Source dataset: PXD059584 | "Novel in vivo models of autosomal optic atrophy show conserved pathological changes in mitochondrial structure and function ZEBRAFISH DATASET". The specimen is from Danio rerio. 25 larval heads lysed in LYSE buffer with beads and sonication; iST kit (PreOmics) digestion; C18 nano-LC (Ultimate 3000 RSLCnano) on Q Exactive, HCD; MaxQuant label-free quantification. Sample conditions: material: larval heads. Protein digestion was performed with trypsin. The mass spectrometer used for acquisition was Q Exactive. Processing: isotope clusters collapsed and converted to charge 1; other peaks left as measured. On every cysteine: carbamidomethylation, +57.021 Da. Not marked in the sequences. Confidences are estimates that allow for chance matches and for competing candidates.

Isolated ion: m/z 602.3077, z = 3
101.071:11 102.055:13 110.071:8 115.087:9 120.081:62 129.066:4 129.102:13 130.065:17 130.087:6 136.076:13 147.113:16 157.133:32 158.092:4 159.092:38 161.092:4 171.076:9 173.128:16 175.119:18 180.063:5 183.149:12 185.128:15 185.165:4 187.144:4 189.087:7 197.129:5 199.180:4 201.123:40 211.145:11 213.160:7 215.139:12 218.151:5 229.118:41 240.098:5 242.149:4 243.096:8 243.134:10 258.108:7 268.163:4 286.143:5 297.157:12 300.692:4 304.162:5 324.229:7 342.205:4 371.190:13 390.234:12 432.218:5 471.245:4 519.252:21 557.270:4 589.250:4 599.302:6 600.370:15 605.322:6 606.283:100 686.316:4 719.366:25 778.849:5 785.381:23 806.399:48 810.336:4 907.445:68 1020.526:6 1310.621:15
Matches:
1) VELEQWLTSISSQER, 99%
Modifications: none
Error: +0.5 ppm
Share of listed intensity explained: 61%
Backbone bonds with an ion: 13 of 14
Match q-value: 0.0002
Observed mass: 1803.901 Da
Peak assignments:
101.07,immonium Q
102.06,immonium E
158.09,y1-17
159.09,immonium W
161.09,TS-28 internal
171.08,TS-18 internal
175.12,y1
187.14,LT-28 internal
189.09,TS internal
197.13,LT-18 internal
201.12,a2
215.14,LT internal
229.12,b2
240.10,EQ-18 internal
243.13,EL internal
258.11,EQ internal
304.16,y2
342.21,b3
371.19,LEQ internal
432.22,y3
471.25,b4
519.25,y4
557.27,LEQW internal
589.25,y5-17
599.30,b5
606.28,y5
719.37,y6
785.38,b6
806.40,y7
907.45,y8
1020.53,y9